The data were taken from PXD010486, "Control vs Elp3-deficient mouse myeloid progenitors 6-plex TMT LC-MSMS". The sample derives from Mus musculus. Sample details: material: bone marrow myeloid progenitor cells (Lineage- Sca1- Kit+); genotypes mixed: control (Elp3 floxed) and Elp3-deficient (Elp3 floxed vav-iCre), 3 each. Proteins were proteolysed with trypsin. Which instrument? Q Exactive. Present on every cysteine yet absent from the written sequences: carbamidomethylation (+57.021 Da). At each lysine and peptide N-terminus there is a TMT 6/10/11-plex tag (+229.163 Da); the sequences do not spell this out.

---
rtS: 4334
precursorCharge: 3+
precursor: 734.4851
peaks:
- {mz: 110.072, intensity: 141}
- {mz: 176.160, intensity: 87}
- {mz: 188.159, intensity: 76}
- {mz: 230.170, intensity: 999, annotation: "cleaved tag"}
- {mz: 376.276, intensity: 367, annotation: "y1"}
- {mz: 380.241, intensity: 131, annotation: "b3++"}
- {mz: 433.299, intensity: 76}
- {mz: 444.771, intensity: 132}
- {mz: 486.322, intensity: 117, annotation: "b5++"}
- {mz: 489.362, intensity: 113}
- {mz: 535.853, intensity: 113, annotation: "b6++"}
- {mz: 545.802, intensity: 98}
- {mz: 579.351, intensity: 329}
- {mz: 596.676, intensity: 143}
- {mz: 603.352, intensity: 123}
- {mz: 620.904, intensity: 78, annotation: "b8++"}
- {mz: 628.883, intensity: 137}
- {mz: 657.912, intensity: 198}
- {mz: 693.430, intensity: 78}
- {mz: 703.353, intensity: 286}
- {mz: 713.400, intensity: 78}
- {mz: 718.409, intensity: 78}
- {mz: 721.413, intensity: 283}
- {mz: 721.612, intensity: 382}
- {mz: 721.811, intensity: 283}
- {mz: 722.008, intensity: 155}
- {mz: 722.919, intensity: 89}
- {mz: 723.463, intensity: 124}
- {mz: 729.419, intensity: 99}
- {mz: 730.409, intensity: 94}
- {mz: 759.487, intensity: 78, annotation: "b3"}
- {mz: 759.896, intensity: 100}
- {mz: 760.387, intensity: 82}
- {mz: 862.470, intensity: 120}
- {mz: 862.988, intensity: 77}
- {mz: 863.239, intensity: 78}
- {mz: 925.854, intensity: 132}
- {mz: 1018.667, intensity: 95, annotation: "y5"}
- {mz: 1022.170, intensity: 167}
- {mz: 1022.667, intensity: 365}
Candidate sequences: {"GKDIVVLGVEKK": "90%"}
Modifications: only the fixed ones
Chemical formula: C90[13C]16H185N19[15N]4O25
Share of listed intensity explained: 29%
Bond coverage: 6 of 11
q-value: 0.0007
From protein: Proteasome subunit alpha type-7 (Psma7, Q9Z2U0)
Protein positions: 37-48